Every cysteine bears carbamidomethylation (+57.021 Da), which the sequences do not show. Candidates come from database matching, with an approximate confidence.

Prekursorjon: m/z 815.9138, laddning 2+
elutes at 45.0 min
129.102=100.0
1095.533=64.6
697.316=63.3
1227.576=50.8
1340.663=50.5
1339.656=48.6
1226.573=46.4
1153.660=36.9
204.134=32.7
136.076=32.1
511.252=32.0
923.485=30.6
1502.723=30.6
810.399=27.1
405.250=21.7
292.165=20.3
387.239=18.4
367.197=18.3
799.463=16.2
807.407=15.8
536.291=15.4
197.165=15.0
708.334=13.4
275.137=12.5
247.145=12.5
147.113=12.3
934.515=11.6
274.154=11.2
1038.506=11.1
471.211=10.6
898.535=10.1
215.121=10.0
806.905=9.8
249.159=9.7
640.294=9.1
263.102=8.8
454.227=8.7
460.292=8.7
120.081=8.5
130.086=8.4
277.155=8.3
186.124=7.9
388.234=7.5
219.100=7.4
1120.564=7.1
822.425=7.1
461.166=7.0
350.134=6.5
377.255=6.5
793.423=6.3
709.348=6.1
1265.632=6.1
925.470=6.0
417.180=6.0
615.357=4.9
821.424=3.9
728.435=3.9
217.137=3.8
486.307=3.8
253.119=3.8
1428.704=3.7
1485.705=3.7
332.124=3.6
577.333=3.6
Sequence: KYLMGDLLGEGSYGK (99%)
Share of listed intensity explained: 80%; Bond coverage: 14 of 14; Order not fixed by the main ion series: none
Assigned peaks: 129.102 y1-H2O | 1095.533 y11 | 697.316 y7 | 1227.576 y12 isotope | 1340.663 y13 isotope | 1339.656 y13 | 1226.573 y12 | 204.134 y2 | 136.076 Y immonium | 511.252 y5 | 923.485 y9 | 1502.723 y14 | 810.399 y8 | 405.250 b3 | 292.165 b2 | 387.239 b3-H2O | 367.197 y3 | 807.407 parent-H2O++ isotope | 536.291 b4 | 708.334 b6 | 275.137 b2-NH3 | 147.113 y1 | 934.515 b8 | 274.154 b2-H2O | 1038.506 y10 | 806.905 parent-H2O++ | 249.159 int YL-CO | 640.294 y6 | 454.227 y4 | 130.086 y1-NH3 | 277.155 int YL | 186.124 y2-H2O | 1120.564 b10 | 377.255 a3 | 793.423 a7 | 417.180 int LMGD | 821.424 b7 | 1485.705 y14-NH3

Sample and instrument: The specimen is from Homo sapiens. Dissociation method: HCD.